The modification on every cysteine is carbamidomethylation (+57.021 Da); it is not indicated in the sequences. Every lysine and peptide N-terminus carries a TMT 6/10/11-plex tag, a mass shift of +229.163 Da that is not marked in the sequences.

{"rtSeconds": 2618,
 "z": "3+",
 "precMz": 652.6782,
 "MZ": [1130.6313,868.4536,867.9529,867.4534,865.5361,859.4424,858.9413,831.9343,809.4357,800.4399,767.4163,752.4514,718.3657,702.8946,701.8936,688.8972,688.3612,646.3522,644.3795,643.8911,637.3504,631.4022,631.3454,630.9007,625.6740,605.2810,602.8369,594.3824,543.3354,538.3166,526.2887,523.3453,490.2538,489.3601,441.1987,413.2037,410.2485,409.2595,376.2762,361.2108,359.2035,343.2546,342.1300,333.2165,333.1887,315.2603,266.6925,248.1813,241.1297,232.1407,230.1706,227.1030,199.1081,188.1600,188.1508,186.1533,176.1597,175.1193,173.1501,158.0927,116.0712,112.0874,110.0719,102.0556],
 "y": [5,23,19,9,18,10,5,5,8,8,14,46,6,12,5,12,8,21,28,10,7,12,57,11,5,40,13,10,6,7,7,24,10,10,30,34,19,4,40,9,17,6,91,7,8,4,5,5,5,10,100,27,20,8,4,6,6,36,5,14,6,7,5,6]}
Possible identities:
1. MEDIKESIETM[+15.9949]R (prob. 0.99)
Modified residues: oxidation on M11
Calculated monoisotopic mass: 1955.0109 Da
Matched intensity: 38%
Backbone bonds with an ion: 10 of 11
Observed mass: 1955.013 Da
Stretches of unproven order: T10-M11
Fragment assignments:
  102.0556 Imm-E
  112.0874 Imm-R-NH3
  158.0927 y1-NH3
  175.1193 y1
  230.1706 whole tag
  333.2165 a1
  359.2035 y3-CH4SO
  361.2108 b1
  490.2538 b2
  538.3166 b5^2
  602.8369 b6^2
  605.2810 b3
  631.3454 prec-CH4SO^3
  637.3504 b7-H2O^2
  646.3522 b7^2
  688.3612 y6-CH4SO
  702.8946 b8^2
  718.3657 b4
  767.4163 b9^2

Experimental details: The analysed material came from Mus musculus. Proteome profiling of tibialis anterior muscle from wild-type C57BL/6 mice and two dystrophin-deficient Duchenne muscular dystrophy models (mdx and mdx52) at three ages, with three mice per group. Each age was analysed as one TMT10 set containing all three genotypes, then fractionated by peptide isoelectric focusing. Conditions of this sample: strain: C57BL/6 background; material: tibialis anterior muscle; health: mixed: healthy and Duchenne muscular dystrophy models; time: 16 weeks of age; multiplexed genotypes: wild type, mdx, mdx52 (3 mice each); fraction: IEF fraction 41. Digestion was done with trypsin. Instrument: Q Exactive (fragmentation by HCD).